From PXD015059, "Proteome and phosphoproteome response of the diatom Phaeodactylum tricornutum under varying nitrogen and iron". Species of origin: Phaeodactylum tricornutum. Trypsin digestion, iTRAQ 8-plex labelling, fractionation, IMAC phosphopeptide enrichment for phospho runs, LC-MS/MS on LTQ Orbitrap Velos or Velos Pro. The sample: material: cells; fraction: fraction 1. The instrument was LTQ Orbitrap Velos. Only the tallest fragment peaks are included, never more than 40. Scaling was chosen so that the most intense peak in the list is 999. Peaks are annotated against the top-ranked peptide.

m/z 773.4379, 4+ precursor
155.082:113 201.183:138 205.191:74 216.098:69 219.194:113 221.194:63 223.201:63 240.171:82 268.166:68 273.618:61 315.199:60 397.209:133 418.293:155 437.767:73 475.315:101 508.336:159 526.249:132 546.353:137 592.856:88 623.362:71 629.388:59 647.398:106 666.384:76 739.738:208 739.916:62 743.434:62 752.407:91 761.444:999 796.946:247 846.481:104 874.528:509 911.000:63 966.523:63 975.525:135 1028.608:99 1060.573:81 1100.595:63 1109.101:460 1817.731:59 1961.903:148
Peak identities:
b5+: 761.444
b6+: 874.528
y14++: 1109.101
y8++: 796.946
y14+++: 739.738
y2+: 508.336
b1+: 418.293
b3+: 546.353
y11++: 975.525
internal PGIE: 397.209
internal PGIEE: 526.249
internal PG: 155.082
b4+: 647.398
y9++: 846.481
b2+: 475.315
b8+: 1028.608
y4+: 752.407
y5++: 592.856
y13++: 1060.573
y6++: 666.384
y3+: 623.362
internal TN: 216.098
internal IPG: 268.166
y10++: 911.000
y11-H2O++: 966.523
y14-NH3++: 1100.595
y7++: 739.916
b5-H2O+: 743.434
b4-H2O+: 629.388
Rank 1: [iTRAQ8plex]-LGATNIPGIEEVNFFK[iTRAQ8plex]EDGK[iTRAQ8plex]
Probability: 0.99
Molecular formula: C119[13C]21H224N33[15N]3O41; Calculated mass: 3089.7165 Da; Mass error: +1.9 ppm; Cleavages seen: 18 of 19; Neutral mass: 3089.722 Da